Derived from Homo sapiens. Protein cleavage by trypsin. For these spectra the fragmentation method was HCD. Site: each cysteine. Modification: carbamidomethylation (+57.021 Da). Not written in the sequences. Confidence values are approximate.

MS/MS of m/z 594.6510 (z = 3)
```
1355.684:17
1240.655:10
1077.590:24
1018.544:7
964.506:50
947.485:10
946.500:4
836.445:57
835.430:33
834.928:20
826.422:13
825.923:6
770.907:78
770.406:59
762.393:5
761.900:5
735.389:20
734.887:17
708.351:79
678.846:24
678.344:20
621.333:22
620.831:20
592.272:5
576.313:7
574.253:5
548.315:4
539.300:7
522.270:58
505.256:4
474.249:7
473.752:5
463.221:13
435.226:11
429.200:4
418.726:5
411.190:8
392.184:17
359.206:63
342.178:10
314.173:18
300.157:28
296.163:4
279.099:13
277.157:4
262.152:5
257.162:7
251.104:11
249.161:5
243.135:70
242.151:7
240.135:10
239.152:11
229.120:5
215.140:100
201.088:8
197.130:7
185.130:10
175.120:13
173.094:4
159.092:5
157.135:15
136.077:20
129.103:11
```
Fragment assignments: 175.120: y_1 +R, 262.152: y_2 +S, 359.206: y_3 +P, 522.270: y_4 +Y, 708.351: y_5 +W, 836.445: y_6 +K, 418.726: y_6++, 964.506: y_7 +Q, 1077.590: y_8 +L, 539.300: y_8++, 1240.655: y_9 +Y, 620.831: y_9++, 1355.684: y_10 +D, 678.344: y_10++, 734.887: y_11++ +L, 770.406: y_12++ +A, 834.928: y_13++ +E, 243.135: b_2 +LE, 314.173: b_3 +A, 946.500: b_8, 342.178: y_3-NH3, 947.485: y_7-NH3, 473.752: y_7-H2O++, 761.900: y_12-NH3++, 825.923: y_13-H2O++, 826.422: y_13-NH3++, 296.163: b_3-H2O, 215.140: a_2, 157.135: int. AL-CO, 173.094: int. EA-CO, 185.130: int. AL, 201.088: int. EA, 229.120: int. LD, 242.151: int. LQ, 249.161: int. YL-CO, 251.104: int. DY-CO, 257.162: int. QK, 277.157: int. YL, 279.099: int. DY, 300.157: int. ALD, 392.184: int. LDY, 429.200: int. EALD, 463.221: int. ALDY, 136.077: imm(Y), 159.092: imm(W), 621.333: y_9++ 13C, 678.846: y_10++ 13C, 735.389: y_11++ 13C, 770.907: y_12++ 13C, 835.430: y_13++ 13C
Top hit: LEALDYLQKWYPSR
Confidence: 99%
Elemental formula: C84H124N20O23
Backbone bonds with an ion: 13 of 13
Protein: PHD finger protein 20-like protein 1 (PHF20L1, A8MW92)
Residues: 19-32
Measured neutral mass: 1780.931 Da
Order taken from the database: none